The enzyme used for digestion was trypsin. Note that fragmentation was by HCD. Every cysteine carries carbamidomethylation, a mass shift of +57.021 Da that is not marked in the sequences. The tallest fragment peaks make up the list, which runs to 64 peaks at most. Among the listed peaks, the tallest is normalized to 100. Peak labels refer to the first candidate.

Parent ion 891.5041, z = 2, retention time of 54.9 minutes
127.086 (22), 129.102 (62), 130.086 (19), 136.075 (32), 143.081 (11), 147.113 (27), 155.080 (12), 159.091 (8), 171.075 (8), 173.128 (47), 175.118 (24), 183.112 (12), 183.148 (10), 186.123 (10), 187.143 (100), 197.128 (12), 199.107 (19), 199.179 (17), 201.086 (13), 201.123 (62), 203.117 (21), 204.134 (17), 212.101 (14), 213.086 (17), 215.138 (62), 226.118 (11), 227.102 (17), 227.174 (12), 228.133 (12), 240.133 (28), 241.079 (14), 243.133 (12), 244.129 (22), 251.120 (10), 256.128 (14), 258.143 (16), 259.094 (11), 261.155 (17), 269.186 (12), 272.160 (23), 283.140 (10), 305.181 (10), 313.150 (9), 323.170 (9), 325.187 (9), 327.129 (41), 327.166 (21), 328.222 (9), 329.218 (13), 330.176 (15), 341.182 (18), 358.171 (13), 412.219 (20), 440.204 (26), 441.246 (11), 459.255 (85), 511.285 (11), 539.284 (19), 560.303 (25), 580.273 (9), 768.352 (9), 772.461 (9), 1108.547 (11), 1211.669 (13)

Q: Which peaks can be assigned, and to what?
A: 147.113 [y(1)], 204.134 [y(2)], 305.181 [y(3)], 459.255 [y(5)], 560.303 [y(6)], 772.461 [y(8)], 1211.669 [y(12)], 215.138 [b(2)], 328.222 [b(3)], 129.102 [y(1)-H2O], 130.086 [y(1)-NH3], 186.123 [y(2)-H2O], 441.246 [y(5)-H2O], 197.128 [b(2)-H2O], 187.143 [a(2)], 226.118 [int. SGV-H2O], 240.133 [int. LSG-H2O], 244.129 [int. SGV], 256.128 [int. TPG], 258.143 [int. LSG], 313.150 [int. PGTG], 327.129 [int. PDN], 341.182 [int. SGVP], 539.284 [int. PDNIV]

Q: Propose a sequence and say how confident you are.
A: TILSGVPDNIVLTPGTGK
Probability correct: 99%
Next best: none

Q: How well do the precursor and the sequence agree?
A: We calculate m/z 891.5040, so the error is +0.1 ppm.

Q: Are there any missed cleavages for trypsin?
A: Missed cleavages: none.

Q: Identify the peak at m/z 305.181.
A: You are looking at y(3) at m/z 305.181, which corresponds to the last 3 residues (TGK), charge 1+.